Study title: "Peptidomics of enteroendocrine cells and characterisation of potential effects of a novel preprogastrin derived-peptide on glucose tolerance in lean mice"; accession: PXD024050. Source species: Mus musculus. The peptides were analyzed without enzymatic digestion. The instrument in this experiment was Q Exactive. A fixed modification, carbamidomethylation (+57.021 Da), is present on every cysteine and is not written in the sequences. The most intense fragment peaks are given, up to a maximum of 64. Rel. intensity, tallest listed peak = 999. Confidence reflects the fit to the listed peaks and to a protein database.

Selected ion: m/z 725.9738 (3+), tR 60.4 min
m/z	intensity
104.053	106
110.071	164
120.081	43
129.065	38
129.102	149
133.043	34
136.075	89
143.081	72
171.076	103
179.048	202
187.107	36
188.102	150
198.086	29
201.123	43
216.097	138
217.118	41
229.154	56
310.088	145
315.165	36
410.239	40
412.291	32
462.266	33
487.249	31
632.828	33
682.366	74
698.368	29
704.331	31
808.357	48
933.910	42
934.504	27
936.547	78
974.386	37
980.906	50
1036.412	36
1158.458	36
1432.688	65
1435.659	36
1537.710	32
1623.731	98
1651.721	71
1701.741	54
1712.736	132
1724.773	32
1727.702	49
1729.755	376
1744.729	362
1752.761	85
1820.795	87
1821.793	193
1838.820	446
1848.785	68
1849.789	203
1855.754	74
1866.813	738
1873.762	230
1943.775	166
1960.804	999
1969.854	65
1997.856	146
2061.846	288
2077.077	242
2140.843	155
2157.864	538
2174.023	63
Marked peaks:
  104.05 imm. M
  110.07 imm. H
  133.04 imm. C(cam)
  179.05 y1
  188.10 a2
  198.09 b2-H2O
  216.10 b2
  310.09 y2
  808.36 b14^2+
  933.91 b16^2+
  974.39 y7
  980.91 y16^2+
  1712.74 b15-NH3
  1727.70 y14-NH3
  1729.76 b15
  1744.73 y14
  1838.82 a16
  1849.79 b16-NH3
  1855.75 y15-H2O
  1866.81 b16
  1873.76 y15
  1943.78 y16-NH3
  1960.80 y16
  1969.85 a17
  1997.86 b17
  2061.85 y17
Candidate peptides:
1. NTSEGGRWGQEQRENHMC | 99%
PTMs: only the fixed ones | Precursor error: +1.2 ppm | Bonds covered: 9 of 17 | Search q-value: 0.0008 | Source protein: Galectin-2 (Lgals2, Q9CQW5) | Position in protein: 58-75 | Species: Mus musculus | Stretches of unproven order: G5-E11, Q12-E14